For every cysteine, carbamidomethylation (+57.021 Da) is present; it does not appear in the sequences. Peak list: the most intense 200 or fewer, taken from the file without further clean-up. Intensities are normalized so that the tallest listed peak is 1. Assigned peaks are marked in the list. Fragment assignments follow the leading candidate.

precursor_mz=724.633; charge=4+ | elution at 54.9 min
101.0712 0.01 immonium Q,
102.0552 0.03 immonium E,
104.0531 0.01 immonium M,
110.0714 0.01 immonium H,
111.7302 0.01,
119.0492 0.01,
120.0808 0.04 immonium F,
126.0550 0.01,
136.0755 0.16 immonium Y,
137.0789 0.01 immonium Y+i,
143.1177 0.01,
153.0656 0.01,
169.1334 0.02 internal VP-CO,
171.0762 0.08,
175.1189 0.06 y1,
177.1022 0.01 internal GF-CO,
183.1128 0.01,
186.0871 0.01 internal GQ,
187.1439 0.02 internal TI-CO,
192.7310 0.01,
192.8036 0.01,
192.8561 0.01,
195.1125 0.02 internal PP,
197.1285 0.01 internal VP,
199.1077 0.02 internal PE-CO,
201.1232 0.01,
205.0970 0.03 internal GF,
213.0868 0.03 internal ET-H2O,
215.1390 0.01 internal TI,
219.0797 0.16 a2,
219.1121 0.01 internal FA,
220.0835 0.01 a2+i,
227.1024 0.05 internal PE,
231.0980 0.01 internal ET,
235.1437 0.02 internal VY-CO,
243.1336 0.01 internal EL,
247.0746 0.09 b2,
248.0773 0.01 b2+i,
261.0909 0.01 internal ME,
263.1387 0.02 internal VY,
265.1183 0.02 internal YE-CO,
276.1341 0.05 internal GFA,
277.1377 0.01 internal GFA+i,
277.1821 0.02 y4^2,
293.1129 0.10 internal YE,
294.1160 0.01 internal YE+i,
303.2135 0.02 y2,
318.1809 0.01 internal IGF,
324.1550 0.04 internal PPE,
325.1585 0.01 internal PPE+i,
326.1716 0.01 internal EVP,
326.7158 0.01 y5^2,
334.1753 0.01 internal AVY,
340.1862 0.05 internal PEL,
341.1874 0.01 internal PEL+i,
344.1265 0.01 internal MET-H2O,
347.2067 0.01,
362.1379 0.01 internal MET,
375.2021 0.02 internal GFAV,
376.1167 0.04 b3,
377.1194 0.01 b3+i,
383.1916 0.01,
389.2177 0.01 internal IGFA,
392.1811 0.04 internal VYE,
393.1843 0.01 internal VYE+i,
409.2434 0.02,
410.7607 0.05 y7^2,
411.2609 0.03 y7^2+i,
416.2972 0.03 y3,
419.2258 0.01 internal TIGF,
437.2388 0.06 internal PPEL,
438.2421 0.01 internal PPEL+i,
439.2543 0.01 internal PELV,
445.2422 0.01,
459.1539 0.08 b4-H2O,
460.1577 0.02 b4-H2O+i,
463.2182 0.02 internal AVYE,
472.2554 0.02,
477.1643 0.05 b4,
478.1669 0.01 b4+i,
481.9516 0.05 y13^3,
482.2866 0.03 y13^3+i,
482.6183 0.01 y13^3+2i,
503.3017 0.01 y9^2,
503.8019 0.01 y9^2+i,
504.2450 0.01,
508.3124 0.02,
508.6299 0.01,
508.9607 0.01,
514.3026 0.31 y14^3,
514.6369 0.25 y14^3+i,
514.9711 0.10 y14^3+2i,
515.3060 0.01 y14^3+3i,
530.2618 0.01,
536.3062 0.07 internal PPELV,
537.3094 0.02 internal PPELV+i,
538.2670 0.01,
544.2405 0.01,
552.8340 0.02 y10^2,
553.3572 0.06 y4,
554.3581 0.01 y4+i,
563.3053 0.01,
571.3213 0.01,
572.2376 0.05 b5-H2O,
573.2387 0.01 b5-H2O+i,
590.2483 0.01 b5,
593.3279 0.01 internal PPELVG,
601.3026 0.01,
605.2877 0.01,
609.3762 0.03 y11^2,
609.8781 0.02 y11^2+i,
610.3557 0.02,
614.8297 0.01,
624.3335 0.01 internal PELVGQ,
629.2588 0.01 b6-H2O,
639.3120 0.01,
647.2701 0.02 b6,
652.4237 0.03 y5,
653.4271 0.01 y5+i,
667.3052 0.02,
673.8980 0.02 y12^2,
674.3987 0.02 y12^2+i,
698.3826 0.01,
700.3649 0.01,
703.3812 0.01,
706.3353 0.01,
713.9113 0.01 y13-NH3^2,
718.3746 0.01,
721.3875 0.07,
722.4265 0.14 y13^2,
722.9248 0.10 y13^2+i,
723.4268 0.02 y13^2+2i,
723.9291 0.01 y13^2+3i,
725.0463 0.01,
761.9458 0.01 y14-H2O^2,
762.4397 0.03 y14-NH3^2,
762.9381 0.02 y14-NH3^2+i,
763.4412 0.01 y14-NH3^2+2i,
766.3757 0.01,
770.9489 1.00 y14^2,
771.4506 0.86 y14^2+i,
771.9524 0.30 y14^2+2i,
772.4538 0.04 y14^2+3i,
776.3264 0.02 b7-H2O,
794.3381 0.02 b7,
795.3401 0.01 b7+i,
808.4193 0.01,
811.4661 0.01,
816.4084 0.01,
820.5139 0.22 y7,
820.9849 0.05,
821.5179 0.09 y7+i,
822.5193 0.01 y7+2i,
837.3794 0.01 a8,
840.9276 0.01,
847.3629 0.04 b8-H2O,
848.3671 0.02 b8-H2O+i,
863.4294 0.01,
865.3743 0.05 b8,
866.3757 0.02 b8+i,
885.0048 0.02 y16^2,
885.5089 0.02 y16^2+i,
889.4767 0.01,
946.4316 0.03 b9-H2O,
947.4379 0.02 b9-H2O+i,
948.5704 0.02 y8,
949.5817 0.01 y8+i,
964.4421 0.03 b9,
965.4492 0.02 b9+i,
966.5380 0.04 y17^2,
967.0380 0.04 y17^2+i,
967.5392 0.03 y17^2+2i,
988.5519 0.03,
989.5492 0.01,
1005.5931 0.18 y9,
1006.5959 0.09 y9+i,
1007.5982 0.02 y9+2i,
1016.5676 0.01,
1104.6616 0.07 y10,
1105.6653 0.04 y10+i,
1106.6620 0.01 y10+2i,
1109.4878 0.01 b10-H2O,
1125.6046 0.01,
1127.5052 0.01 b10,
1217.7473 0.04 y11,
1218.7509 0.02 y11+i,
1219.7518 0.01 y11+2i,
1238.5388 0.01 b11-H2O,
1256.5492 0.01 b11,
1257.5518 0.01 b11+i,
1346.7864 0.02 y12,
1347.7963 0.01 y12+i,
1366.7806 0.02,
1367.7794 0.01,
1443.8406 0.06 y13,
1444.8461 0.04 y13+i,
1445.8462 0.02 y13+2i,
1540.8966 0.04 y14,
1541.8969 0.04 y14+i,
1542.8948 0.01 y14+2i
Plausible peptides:
1. DMETIGFAVYEVPPELVGQPAVHLKR (confidence 99%)
Modified residues: none | Calculated mass: 2894.5001 Da | Matched intensity: 91% | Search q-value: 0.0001 | Source protein: Calpain-1 catalytic subunit (CAPN1, P07384) | Protein's organism: Homo sapiens

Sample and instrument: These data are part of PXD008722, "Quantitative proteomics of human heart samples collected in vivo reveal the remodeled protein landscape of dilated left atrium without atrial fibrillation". Origin (species): Homo sapiens. The sample: material: right atrium biopsy; clinical group: mitral valve regurgitation; fraction: 3. Enzyme used for proteolysis: trypsin. Spectra were acquired by HCD fragmentation; the instrument was Q Exactive.